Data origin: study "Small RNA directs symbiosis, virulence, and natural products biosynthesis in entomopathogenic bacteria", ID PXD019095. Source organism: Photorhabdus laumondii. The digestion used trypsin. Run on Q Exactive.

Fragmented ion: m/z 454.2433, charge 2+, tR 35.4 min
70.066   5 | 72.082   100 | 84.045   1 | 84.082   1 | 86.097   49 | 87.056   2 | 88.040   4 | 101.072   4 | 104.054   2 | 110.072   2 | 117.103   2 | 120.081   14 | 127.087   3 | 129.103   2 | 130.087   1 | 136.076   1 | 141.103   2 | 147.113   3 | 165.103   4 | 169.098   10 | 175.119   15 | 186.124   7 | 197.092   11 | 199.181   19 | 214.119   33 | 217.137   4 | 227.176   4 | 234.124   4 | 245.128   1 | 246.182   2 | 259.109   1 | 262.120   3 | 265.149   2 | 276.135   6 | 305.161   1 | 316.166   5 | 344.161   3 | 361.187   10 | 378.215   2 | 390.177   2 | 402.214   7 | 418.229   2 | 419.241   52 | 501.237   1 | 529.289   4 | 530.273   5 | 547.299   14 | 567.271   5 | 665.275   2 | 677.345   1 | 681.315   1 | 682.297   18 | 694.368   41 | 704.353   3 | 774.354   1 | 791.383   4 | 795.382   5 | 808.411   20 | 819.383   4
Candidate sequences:
  VNFQPFR	99%
Monoisotopic mass: 906.4712 Da
Bond coverage: 5 of 6
Neutral mass: 906.472 Da
Interpreted peaks:
70.066   5 Imm-P | 72.082   100 Imm-V | 84.045   1 Imm-Q-NH3 | 84.082   1 ? | 86.097   49 ? | 87.056   2 Imm-N | 88.040   4 ? | 101.072   4 Imm-Q | 104.054   2 ? | 110.072   2 ? | 117.103   2 ? | 120.081   14 Imm-F | 127.087   3 ? | 129.103   2 ? | 130.087   1 ? | 136.076   1 ? | 141.103   2 ? | 147.113   3 ? | 165.103   4 ? | 169.098   10 ? | 175.119   15 y1 | 186.124   7 a2 | 197.092   11 b2-NH3 | 199.181   19 ? | 214.119   33 b2 | 217.137   4 internal PF-CO | 227.176   4 ? | 234.124   4 internal NF-CO | 245.128   1 internal PF | 246.182   2 ? | 259.109   1 ? | 262.120   3 internal NF | 265.149   2 ? | 276.135   6 internal FQ | 305.161   1 y2-NH3 | 316.166   5 ? | 344.161   3 b3-NH3 | 361.187   10 b3 | 378.215   2 ? | 390.177   2 internal NFQ | 402.214   7 y3-NH3 | 418.229   2 ? | 419.241   52 y3 | 501.237   1 ? | 529.289   4 y4-H2O | 530.273   5 y4-NH3 | 547.299   14 y4 | 567.271   5 ? | 665.275   2 ? | 677.345   1 y5-NH3 | 681.315   1 ? | 682.297   18 ? | 694.368   41 y5 | 704.353   3 ? | 774.354   1 ? | 791.383   4 y6-NH3 | 795.382   5 ? | 808.411   20 y6 | 819.383   4 ?